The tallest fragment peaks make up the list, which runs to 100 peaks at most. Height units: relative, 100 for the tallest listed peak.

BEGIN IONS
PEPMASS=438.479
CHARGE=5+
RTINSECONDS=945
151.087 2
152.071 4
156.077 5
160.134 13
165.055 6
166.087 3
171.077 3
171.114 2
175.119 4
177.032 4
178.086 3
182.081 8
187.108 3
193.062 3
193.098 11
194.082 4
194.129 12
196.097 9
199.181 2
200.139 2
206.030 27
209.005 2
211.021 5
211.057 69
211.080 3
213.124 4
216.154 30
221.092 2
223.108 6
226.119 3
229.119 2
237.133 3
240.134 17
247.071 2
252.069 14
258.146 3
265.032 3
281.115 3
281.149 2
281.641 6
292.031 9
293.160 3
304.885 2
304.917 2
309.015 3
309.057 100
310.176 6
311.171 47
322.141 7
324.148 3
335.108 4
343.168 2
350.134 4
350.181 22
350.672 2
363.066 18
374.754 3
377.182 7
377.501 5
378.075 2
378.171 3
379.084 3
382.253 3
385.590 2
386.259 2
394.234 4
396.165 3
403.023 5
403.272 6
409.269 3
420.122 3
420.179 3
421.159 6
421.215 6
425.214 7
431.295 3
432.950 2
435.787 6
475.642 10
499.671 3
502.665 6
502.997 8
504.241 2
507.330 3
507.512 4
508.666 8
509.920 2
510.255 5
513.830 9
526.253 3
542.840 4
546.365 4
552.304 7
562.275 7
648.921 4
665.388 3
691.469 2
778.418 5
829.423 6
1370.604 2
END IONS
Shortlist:
- GRVRTKTVKKAAKVIIEKY - probable, 90%
Modifications: none
Formula: C99H178N30O25
Matched intensity: 10%
Bonds covered: 9 of 18
Protein: Small ribosomal subunit protein eS17 (HERILL_LOCUS5389, A0A7R8YRD0)
Residues: 2-20
Measured neutral mass: 2187.359 Da
Stretches of unproven order: G1-K9, I16-E17
Peaks accounted for: 182.081 y1 | 310.176 y2 | 385.590 b10+++ | 409.269 b11+++ | 421.215 y3-H2O | 432.950 b12+++ | 475.642 b13+++ | 508.666 b14+++ | 513.830 b9++ | 546.365 b15+++ | 552.304 y4 | 648.921 b12++ | 665.388 y5

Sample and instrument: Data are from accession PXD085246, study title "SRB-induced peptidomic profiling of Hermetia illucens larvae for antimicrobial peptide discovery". The material is from Hermetia illucens. Experimental condition: material: whole larvae; time: fifth-instar larvae, 24 h after challenge; treatment: untreated control; extract: 8 M urea lysate, ultrafiltration filtrate (peptides). Was there a digestion step? No, the peptides were measured without protease treatment. Instrument and fragmentation method: Q Exactive HF-X, HCD.